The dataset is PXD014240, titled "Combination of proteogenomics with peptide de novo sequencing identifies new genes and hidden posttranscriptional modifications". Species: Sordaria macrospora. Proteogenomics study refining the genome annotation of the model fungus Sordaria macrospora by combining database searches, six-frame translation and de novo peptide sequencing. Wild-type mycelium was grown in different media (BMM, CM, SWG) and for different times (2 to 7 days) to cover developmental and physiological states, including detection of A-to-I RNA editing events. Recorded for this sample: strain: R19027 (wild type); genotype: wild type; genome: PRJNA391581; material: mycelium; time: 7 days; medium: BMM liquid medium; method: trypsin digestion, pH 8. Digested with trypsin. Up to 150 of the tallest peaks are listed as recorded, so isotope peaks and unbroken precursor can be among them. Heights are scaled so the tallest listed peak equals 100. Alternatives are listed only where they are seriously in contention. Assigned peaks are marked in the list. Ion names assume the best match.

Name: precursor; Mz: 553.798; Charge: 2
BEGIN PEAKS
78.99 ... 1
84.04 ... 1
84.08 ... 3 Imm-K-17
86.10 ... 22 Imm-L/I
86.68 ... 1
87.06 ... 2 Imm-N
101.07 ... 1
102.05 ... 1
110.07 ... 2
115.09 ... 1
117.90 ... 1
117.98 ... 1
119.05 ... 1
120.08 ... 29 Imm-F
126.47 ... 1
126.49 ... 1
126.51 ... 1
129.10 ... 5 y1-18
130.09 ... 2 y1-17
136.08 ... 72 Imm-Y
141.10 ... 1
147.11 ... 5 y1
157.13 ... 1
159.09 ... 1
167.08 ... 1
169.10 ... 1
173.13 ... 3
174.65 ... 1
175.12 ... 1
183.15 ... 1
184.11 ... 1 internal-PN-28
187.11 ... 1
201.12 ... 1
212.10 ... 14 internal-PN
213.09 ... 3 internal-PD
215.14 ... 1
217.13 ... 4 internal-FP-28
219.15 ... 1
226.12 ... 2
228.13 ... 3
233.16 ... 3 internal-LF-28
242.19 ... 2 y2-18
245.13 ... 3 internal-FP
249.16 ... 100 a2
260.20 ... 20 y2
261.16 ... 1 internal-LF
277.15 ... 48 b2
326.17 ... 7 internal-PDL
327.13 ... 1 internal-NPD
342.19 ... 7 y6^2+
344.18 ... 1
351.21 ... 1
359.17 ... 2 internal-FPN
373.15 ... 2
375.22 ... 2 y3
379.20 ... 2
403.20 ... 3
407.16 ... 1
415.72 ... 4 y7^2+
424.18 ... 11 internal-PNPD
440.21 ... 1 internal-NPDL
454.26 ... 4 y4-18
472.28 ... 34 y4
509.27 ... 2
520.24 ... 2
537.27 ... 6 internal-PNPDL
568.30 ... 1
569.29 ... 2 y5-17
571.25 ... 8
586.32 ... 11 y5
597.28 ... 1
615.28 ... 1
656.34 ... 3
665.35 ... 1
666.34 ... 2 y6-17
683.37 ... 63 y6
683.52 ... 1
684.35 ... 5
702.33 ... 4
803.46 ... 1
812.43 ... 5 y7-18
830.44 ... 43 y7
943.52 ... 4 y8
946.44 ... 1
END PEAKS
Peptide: YLFPNPDLK
Confidence: 0.99
Modifications: none; Chemical formula: C54H79N11O14; Intensity explained: 90%; Backbone bonds with an ion: 8 of 8; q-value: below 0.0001; Protein match: ATPase AAA-type core domain-containing protein (SMACR_07897, A0A8S8ZKF0); Residues: 359-367